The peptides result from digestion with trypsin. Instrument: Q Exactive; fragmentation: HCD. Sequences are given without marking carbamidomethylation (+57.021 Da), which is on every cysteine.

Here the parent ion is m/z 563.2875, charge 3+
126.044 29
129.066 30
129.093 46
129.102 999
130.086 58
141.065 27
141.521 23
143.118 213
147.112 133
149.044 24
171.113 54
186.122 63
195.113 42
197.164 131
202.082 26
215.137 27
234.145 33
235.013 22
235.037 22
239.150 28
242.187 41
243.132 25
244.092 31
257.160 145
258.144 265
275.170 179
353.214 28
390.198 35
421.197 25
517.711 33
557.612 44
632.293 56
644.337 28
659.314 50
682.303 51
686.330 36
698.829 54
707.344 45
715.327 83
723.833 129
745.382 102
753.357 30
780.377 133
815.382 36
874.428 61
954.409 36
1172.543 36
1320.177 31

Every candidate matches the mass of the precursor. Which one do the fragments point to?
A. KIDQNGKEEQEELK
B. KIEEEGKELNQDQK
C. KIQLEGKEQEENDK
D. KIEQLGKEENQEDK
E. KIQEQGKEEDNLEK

B, which is KIEEEGKELNQDQK. Matches (b and y ions) = 4 for A, 12 for B, 4 for C, 5 for D and 4 for E.

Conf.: 0.99
Fragment annotation:
* 147.112 = y1
* 275.170 = y2
* 390.198 = y3
* 632.293 = y5
* 745.382 = y6
* 874.428 = y7
* 659.314 = y11(2+)
* 723.833 = y12(2+)
* 780.377 = y13(2+)
* 242.187 = b2
* 686.330 = b6
* 707.344 = b12(2+)
* 129.102 = y1-H2O
* 130.086 = y1-NH3
* 257.160 = y2-H2O
* 258.144 = y2-NH3
* 715.327 = y12-NH3(2+)
* 353.214 = b3-H2O
* 698.829 = b12-NH3(2+)
* 557.612 = parent-NH3(3+)